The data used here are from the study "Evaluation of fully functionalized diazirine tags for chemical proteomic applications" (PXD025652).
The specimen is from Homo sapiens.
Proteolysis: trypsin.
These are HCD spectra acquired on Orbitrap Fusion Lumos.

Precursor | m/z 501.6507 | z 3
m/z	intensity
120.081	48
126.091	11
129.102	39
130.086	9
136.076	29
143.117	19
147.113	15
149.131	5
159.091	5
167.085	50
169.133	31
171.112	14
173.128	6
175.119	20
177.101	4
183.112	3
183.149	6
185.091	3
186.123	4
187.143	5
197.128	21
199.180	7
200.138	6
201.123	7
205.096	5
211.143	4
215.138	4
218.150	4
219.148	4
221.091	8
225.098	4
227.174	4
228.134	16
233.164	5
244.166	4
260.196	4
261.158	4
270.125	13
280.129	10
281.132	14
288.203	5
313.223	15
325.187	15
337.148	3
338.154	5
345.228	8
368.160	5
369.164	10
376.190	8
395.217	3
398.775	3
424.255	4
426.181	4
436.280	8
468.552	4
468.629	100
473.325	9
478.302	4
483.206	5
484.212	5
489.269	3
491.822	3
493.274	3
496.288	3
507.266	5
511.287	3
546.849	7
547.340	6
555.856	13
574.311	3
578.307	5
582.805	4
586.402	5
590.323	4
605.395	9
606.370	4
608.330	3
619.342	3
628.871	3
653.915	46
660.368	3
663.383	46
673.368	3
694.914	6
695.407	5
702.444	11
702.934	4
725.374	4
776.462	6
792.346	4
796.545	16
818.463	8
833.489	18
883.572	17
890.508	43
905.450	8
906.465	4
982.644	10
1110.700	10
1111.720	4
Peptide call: VPPVQVSPLIKLGR
Match probability: 0.99
Modified residues: none
Elemental formula: C70H123N19O17
Calculated monoisotopic mass: 1501.9344 Da
Precursor error: -2.8 ppm
Intensity explained: 36%
Bonds covered: 11 of 13
Protein: ATP synthase F(0) complex subunit e, mitochondrial (ATP5ME, P56385)
Protein positions: 2-15
Species: Homo sapiens
Fragment annotation: 169.133: a_2, 175.119: y_1, 197.128: b_2, 325.187: int PVQ, 345.228: y_3, 398.775: y_7(2+), 424.255: int PVQV, 436.280: y_12(3+), 468.629: y_13(3+), 473.325: y_4, 491.822: y_9(2+), 511.287: int PVQVS, 546.849: y_10-H2O(2+), 547.340: y_10-NH3(2+), 555.856: y_10(2+), 586.402: y_5, 605.395: y_11(2+), 653.915: y_12(2+), 702.444: y_13(2+), 796.545: y_7, 883.572: y_8, 982.644: y_9, 1110.700: y_10